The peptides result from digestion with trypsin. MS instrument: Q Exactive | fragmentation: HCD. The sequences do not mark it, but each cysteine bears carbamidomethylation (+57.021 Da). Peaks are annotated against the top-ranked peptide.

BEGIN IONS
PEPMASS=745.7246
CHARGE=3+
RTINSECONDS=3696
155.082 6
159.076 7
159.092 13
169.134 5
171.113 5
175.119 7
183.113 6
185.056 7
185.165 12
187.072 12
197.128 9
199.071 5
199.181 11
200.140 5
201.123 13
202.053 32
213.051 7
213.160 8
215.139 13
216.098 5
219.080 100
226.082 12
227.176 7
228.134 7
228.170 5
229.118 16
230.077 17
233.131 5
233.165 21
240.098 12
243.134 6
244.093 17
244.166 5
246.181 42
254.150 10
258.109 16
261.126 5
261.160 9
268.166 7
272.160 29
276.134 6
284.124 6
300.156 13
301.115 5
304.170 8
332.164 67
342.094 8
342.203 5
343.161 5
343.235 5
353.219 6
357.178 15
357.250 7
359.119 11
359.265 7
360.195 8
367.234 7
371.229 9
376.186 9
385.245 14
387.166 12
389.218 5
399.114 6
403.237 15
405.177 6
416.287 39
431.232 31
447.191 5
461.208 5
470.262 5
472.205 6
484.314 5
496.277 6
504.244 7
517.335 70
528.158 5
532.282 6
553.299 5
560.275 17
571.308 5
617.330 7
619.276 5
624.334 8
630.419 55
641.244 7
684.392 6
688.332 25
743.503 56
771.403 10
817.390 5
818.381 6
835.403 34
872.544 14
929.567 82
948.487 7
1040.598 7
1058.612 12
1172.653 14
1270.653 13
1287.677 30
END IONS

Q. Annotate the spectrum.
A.
y2 +VK 246.181
y3 +I 359.265
y4 +G 416.287
y5 +T 517.335
y6 +I 630.419
y7 +L 743.503
y8 +E 872.544
y9 +G 929.567
y10 +E 1058.612
y11 +N 1172.653
y12 +D 1287.677
b2 +AM(ox) 219.080
b3 +I 332.164
b4 +V 431.232
b5 +E 560.275
b6 +Q 688.332
b7 +F 835.403
b8 +I 948.487
y2-H2O 228.170
y10-H2O 1040.598
y12-NH3 1270.653
b2-CH4SO 155.082
b3-CH4SO 268.166
b4-CH4SO 367.234
b5-CH4SO 496.277
b6-CH4SO 624.334
b7-CH4SO 771.403
b7-H2O 817.390
b7-NH3 818.381
a3 304.170
a4 403.237
a5 532.282
int. TG 159.076
int. GI 171.113
int. IV-CO 185.165
int. EG 187.072
int. IT-H2O 197.128
int. LI-CO 199.181
int. VE-CO 201.123
int. IV 213.160
int. IT 215.139
int. NE-CO 216.098
int. NE-H2O 226.082
int. LI 227.176
int. VE 229.118
int. DN 230.077
int. M(ox)I-CO 233.131
int. FI-CO 233.165
int. EQ-H2O 240.098
int. EL 243.134
int. NE 244.093
int. ITG-H2O 254.150
int. EQ 258.109
int. M(ox)I 261.126
int. FI 261.160
int. ITG 272.160
int. QF 276.134
int. GEL 300.156
int. NEG 301.115
int. IVE 342.203
int. IDN 343.161
int. VEQ 357.178
int. DNE 359.119
int. M(ox)IV 360.195
int. TGIV 371.229
int. FID 376.186
int. LITG 385.245
int. EQF-H2O 387.166
int. QFI 389.218
int. EQF 405.177
int. IVEQ 470.262
int. IDNE 472.205
int. VEQF 504.244

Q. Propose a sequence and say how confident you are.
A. AM(ox)IVEQFIDNEGELITGIVK, almost certain